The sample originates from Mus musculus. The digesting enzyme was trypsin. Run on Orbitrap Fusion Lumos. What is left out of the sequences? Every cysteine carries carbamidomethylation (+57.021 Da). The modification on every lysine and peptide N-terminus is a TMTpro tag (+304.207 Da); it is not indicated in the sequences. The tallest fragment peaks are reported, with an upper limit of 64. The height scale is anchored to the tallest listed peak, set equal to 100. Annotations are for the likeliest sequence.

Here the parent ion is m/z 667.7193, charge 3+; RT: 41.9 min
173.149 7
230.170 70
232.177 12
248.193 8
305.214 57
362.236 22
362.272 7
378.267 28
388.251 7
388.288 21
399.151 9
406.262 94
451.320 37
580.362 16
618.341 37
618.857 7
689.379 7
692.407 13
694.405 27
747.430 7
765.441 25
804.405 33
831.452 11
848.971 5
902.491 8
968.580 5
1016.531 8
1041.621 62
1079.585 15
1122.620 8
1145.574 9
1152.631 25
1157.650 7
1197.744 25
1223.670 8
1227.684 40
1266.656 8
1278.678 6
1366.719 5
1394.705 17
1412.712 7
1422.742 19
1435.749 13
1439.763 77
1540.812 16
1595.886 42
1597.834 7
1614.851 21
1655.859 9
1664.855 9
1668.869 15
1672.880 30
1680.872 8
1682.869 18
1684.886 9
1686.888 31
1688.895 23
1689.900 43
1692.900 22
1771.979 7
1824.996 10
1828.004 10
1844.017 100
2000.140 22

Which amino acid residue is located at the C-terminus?
The residue is lysine (K).

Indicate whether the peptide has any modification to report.
No modifications to list.

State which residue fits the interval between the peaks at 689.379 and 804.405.
The distance between the peaks is 115.026, which fits the residue mass of aspartate (D), 115.027.

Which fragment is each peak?
305.214 (whole tag); 378.267 (a1); 399.151 (internal-PDAD); 406.262 (b1); 451.320 (y1); 580.362 (y2); 618.341 (b3); 618.857 (b6^2); 689.379 (b4); 692.407 (y7^2); 694.405 (y3); 747.430 (y4-H2O); 765.441 (y4); 804.405 (b5); 831.452 (internal-PDADK); 902.491 (internal-PDADKA); 1197.744 (y5); 1595.886 (y9)

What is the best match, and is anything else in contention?
#1 TPDADKANEK (confidence 0.99)

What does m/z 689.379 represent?
It is b4 at m/z 689.379: the first 4 residues (TPDA), charge 1+.

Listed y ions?
y1, y2, y3, y4, y5, y7 and y9.

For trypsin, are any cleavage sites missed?
1; cleavage was missed after K6.

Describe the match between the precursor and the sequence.
With a calculated m/z of 667.7193, the error comes to 0.0 ppm.